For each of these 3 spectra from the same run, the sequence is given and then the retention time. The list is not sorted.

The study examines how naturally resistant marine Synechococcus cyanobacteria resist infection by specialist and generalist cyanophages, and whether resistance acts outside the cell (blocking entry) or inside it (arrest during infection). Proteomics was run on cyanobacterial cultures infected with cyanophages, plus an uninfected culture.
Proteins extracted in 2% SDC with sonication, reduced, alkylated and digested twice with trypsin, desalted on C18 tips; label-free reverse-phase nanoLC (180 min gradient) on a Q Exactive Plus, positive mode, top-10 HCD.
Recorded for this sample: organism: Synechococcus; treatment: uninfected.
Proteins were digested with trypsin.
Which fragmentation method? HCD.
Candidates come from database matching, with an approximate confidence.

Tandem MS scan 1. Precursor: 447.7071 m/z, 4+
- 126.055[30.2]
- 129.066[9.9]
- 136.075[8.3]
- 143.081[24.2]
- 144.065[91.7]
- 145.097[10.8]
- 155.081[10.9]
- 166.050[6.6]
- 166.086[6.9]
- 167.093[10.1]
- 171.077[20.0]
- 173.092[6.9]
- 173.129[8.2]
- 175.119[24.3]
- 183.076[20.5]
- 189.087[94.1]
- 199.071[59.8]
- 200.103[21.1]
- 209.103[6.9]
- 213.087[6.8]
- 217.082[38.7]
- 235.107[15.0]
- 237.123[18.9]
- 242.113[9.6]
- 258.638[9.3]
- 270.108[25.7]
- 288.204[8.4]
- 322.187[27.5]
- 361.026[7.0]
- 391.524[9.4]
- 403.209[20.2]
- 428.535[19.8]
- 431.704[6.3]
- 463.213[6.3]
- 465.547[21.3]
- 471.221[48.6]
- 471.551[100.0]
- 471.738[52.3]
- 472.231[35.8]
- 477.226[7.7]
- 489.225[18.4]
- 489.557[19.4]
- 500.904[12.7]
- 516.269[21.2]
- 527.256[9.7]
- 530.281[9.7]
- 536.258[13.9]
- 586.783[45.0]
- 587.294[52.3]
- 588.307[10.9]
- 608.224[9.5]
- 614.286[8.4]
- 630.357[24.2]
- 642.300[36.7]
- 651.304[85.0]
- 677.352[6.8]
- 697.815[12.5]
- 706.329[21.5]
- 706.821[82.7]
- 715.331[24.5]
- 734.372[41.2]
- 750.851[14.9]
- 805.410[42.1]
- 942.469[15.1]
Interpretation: DTAAQETEHAFAH[+57.0215]FR
ID confidence: probable, 90%
Identified fragments: 189.087 = a2, 651.304 = y10++, 706.821 = y11-NH3++, 199.071 = b2-H2O, 471.738 = y7++, 586.783 = y9++, 805.410 = y6, 734.372 = y5, 217.082 = b2, 642.300 = y10-H2O++, 322.187 = y2, 270.108 = b3-H2O, 715.331 = y11++, 175.119 = y1, 143.081 = int. AA, 706.329 = y11-H2O++, 516.269 = y3, 200.103 = int. AQ, 403.209 = y6++, 942.469 = y7, 750.851 = y12++, 536.258 = y8++, 500.904 = y12+++, 155.081 = int. TA-H2O, 145.097 = int. TA-CO, 527.256 = y8-H2O++, 391.524 = y9+++, 258.638 = y3++, 477.226 = y11+++, 173.092 = int. TA, 209.103 = int. HA
Eluted at 138.8 min

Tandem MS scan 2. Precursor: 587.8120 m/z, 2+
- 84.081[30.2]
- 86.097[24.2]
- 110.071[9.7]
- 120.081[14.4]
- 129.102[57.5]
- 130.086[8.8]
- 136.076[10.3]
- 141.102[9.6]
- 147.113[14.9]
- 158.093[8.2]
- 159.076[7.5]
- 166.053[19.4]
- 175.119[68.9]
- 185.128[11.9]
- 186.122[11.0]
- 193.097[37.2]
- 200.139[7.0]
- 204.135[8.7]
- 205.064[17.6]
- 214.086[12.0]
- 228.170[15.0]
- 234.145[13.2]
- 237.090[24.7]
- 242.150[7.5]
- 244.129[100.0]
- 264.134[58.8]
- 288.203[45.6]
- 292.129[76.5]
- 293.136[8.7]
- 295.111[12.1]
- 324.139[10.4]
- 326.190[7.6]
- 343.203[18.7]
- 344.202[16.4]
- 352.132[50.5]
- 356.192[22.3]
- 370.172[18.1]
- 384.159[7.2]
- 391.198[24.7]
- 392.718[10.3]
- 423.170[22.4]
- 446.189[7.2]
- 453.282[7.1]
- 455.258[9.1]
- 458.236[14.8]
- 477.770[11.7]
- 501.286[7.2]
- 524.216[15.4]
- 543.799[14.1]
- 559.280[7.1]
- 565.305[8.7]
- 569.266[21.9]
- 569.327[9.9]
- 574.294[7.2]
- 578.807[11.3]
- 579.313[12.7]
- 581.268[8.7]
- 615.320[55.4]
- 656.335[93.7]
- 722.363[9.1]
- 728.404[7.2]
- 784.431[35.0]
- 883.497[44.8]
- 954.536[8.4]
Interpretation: [+57.0215]-YAVKPSEAPR
ID confidence: probable, 85%
Identified fragments: 656.335 = y6, 292.129 = b2, 175.119 = y1, 264.134 = a2, 883.497 = y8, 193.097 = a1, 784.431 = y7, 84.081 = imm K-NH3, 391.198 = b3, 579.313 = prec-H2O++ iso1, 477.770 = y9++, 578.807 = prec-H2O++, 392.718 = y7++, 136.076 = imm Y, 954.536 = y9, 158.093 = y1-NH3, 501.286 = b4-H2O, 559.280 = y5
Eluted at 54.7 min

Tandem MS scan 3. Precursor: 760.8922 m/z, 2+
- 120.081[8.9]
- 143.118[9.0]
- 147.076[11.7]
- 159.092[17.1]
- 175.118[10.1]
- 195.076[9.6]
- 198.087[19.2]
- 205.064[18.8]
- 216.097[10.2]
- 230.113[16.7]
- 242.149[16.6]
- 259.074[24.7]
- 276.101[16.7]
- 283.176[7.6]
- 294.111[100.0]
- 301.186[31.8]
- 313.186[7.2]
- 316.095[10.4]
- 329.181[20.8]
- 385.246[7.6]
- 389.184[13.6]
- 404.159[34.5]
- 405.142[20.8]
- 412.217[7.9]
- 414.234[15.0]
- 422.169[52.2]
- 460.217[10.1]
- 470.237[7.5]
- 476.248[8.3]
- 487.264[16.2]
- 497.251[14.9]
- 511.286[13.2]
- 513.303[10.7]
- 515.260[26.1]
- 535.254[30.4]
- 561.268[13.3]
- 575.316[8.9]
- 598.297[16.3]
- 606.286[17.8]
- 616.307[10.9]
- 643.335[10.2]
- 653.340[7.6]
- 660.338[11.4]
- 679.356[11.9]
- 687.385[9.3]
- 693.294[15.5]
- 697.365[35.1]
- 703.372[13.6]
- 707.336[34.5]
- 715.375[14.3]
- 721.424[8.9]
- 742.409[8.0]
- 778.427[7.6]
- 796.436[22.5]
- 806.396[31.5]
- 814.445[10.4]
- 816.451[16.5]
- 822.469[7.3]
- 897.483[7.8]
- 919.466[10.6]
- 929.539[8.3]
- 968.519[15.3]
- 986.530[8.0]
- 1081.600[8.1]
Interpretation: GTGLWTVVTALQM[+15.9949]GA
ID confidence: confident, 99%
Identified fragments: 294.111 = y3, 422.169 = y4, 697.365 = b7-H2O, 707.336 = y7, 404.159 = y4-H2O, 301.186 = a4, 535.254 = y5, 515.260 = b5, 796.436 = b8-H2O, 405.142 = y4-NH3, 329.181 = b4, 198.087 = b3-H2O, 205.064 = int. M[+15.9949]G, 606.286 = y6, 159.092 = imm W, 230.113 = y3-CH4SO, 276.101 = y3-H2O, 242.149 = int. LQ, 598.297 = b6-H2O, 487.264 = a5, 968.519 = b10-H2O, 414.234 = int. TALQ, 497.251 = b5-H2O, 715.375 = b7, 389.184 = int. LQM[+15.9949], 147.076 = y2, 616.307 = b6, 814.445 = b8, 216.097 = b3, 643.335 = y7-CH4SO, 460.217 = int. ALQM[+15.9949], 687.385 = a7, 1081.600 = b11-H2O, 742.409 = y8-CH4SO, 986.530 = b10, 897.483 = b9-H2O, 385.246 = int. VTAL, 313.186 = int. ALQ
Eluted at 227.6 min